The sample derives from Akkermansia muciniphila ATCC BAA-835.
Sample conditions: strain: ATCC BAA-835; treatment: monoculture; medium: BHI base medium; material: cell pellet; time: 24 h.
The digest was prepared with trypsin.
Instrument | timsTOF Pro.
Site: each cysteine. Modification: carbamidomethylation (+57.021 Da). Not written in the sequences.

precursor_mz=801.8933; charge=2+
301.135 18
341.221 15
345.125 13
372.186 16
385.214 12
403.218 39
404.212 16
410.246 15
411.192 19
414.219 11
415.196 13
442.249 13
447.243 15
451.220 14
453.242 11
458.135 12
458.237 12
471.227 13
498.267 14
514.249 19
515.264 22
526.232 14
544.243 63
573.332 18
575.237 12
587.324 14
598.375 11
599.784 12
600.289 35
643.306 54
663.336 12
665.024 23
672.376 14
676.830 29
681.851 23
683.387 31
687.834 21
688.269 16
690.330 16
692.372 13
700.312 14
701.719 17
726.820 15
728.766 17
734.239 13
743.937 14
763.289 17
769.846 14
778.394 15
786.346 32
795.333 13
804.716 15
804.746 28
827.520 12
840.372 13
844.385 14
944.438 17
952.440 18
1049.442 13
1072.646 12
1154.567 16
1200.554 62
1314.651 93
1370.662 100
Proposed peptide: AASQGVEGSGWGILGVD
Match confidence: 60%
Not ruled out: none of these, 40%
Measured neutral mass: 1601.772 Da
What each peak is: 341.22 (internal-GILG); 372.19 (internal-SQGV); 385.21 (y4-H2O); 403.22 (y4); 415.20 (b5); 573.33 (y6); 643.31 (b7); 700.31 (b8); 844.39 (b10); 1200.55 (b13); 1370.66 (b15)